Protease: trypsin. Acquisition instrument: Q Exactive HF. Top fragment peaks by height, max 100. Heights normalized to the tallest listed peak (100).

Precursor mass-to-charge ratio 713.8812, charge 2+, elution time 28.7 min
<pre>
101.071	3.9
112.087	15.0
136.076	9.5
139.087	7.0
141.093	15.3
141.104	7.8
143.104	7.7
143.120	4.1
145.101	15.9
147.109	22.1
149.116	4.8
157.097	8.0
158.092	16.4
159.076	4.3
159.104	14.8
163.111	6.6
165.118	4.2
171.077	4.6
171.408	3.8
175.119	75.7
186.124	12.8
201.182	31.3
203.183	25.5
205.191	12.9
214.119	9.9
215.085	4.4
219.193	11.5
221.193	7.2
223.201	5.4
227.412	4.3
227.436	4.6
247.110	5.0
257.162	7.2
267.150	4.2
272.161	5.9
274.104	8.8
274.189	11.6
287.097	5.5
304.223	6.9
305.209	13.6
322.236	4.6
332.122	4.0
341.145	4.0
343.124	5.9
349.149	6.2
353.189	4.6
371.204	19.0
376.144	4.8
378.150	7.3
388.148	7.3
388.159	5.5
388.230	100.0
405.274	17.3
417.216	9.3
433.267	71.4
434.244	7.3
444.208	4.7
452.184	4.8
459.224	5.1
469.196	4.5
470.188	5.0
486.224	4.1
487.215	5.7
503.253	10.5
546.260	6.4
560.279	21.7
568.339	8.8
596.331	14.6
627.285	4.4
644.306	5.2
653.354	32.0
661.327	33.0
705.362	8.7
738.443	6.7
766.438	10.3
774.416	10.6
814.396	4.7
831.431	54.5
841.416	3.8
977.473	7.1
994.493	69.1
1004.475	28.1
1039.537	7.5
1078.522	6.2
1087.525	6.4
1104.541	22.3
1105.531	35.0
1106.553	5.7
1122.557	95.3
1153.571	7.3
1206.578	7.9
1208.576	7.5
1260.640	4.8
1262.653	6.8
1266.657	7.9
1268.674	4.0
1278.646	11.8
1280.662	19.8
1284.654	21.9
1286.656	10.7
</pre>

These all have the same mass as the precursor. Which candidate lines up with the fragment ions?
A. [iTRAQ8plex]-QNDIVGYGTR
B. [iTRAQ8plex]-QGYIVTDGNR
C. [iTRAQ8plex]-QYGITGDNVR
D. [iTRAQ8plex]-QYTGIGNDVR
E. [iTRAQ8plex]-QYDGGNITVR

[iTRAQ8plex]-QYGITGDNVR (C). Totals of matched b and y ions: 3 for A, 7 for B, 15 for C, 9 for D and 7 for E.

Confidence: 0.99
Marked peaks:
175.119  y1
274.189  y2
388.230  y3
503.253  y4
560.279  y5
661.327  y6
774.416  y7
831.431  y8
994.493  y9
433.267  b1
596.331  b2
653.354  b3
766.438  b4
1039.537  b7
1153.571  b8
158.092  y1-NH3
257.162  y2-NH3
371.204  y3-NH3
486.224  y4-NH3
644.306  y6-NH3
814.396  y8-NH3
977.473  y9-NH3
405.274  a1
568.339  a2
738.443  a4
705.362  precursor-NH3++
159.076  TG internal
186.124  NV-CO internal
214.119  NV internal
272.161  GIT internal
274.104  TGD internal
287.097  GDN internal
388.148  TGDN internal
101.071  immonium Q
112.087  immonium R-NH3
136.076  immonium Y